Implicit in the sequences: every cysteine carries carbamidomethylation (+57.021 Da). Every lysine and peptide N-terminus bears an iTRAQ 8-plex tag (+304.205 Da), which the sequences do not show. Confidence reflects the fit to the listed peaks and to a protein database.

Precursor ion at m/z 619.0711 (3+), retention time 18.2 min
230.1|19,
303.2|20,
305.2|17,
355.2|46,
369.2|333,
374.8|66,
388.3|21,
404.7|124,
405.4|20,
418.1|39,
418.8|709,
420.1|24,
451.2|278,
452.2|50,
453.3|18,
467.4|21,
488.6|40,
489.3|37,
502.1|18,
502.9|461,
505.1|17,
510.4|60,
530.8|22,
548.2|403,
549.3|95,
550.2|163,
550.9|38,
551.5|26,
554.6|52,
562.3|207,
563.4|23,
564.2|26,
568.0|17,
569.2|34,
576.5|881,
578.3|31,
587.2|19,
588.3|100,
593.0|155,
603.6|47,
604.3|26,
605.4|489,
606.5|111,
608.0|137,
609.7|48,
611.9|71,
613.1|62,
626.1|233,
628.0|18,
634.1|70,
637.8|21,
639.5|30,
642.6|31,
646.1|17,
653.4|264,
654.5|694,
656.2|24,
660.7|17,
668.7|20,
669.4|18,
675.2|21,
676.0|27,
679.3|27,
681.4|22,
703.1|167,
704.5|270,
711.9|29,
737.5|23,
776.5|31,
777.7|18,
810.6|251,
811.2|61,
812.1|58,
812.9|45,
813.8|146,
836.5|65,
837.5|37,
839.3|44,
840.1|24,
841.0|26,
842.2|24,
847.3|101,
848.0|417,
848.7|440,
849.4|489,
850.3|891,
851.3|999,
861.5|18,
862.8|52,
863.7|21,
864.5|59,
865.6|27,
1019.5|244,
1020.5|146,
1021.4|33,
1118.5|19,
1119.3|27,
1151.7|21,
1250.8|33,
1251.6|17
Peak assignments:
ion	m/z
y1 +K	451.2
y2 +P	548.2
y3 +G	605.4
y4 +V	704.5
y5 +F	851.3
y7 +PA	1019.5
y7^2	510.4
b1 +K	737.5
b1^2	369.2
b2 +V	836.5
b2^2	418.8
b4^2 +PA	502.9
b5 +F	1151.7
b5^2	576.5
b6 +V	1250.8
b6^2	626.1
b7^2 +G	654.5
b8^2 +P	703.1
y3-NH3	588.3
y1 iso1	452.2
y2 iso1	549.3
y3 iso1	606.5
b2 iso1	837.5
y7 iso1	1020.5
b6 iso1	1251.6
Best candidate: KVPAFVGPK (99%)
Molecular formula: C67[13C]21H147N20[15N]3O19 | Calculated monoisotopic mass: 1854.1859 Da | Share of listed intensity explained: 55% | Backbone bonds with an ion: 7 of 8 | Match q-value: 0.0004 | Protein match: Elongation factor 1-gamma 1 (CAM1, P29547) | Protein positions: 48-56

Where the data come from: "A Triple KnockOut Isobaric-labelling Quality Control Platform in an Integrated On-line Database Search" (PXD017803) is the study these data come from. The biological material was derived from Saccharomyces cerevisiae. Yeast digests labelled with TMTpro following the SL-TMT protocol; analysed on Orbitrap Fusion/Fusion Lumos by real-time search SPS-MS3 or high-resolution MS2. Cleaved with trypsin. Precursor fragmentation: CID. The fragment scans are low resolution (about ±0.5 m/z).